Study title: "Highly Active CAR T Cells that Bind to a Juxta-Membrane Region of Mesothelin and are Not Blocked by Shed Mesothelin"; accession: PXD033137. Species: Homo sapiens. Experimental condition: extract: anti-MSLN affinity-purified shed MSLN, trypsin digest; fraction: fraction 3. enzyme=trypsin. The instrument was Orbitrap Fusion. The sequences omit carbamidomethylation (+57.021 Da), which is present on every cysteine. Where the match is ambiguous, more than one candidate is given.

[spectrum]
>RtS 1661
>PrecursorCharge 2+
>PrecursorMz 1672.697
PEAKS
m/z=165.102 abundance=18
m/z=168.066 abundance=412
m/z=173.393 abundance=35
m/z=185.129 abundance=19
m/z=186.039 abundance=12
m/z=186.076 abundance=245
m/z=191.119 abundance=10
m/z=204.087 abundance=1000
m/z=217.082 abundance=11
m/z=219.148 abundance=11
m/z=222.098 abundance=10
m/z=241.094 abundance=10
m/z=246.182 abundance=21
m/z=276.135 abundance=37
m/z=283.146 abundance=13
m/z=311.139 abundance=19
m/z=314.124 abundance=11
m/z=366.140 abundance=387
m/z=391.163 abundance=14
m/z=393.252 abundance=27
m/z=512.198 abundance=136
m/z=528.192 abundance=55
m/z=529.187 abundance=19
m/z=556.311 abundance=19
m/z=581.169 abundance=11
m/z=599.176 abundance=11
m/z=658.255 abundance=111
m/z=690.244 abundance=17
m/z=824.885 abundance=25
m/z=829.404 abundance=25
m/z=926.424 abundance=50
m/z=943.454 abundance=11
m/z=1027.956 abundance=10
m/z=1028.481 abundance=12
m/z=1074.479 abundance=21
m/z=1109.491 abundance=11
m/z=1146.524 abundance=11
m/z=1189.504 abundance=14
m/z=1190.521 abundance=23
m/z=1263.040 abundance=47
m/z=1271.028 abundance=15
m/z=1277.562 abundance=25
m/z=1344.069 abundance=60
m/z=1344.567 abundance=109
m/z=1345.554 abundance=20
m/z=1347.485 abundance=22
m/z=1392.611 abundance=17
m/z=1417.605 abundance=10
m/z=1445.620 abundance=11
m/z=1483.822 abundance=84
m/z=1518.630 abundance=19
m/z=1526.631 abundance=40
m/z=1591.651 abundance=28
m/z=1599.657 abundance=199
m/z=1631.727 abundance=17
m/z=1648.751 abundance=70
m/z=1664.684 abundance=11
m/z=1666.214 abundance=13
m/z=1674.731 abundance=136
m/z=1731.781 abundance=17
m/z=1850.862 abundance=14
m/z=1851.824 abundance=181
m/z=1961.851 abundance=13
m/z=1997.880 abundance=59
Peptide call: not identified